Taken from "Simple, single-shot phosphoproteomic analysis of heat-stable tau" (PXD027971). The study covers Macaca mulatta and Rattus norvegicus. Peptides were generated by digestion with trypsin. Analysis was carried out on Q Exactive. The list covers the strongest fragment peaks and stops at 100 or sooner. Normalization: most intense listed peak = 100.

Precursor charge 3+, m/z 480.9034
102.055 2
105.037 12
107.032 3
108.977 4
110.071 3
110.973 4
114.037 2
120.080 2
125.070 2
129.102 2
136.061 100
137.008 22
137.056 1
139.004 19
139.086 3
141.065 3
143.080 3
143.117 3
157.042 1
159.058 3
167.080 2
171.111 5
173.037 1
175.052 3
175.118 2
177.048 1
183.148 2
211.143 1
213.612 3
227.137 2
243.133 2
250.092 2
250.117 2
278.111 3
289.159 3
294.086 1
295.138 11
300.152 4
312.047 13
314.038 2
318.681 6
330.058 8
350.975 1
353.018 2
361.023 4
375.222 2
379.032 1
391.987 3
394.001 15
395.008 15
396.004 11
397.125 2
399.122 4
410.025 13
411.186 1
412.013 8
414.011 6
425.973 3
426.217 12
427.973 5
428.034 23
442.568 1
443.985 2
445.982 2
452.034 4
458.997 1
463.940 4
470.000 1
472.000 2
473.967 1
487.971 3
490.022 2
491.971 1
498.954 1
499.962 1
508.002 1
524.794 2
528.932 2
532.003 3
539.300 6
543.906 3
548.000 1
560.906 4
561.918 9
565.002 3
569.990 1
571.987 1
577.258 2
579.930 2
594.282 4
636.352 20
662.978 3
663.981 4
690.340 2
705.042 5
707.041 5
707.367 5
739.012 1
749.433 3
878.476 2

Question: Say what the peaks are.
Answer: y1+ (175.118); y2+ (289.159); y3+ (426.217); y3++ (213.612); y4+ (539.300); y5+ (636.352); y5++ (318.681); y6+ (749.433); y6++ (375.222); y7+ (878.476); y9++ (524.794); b2-H3PO4+ (167.080); b3-H3PO4+ (295.138); b6-H3PO4+ (594.282); b7-H3PO4+ (707.367); immonium E (102.055); immonium H (110.071)

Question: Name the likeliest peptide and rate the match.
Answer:
- S[Phospho]PQGLELPLHNR | 0.99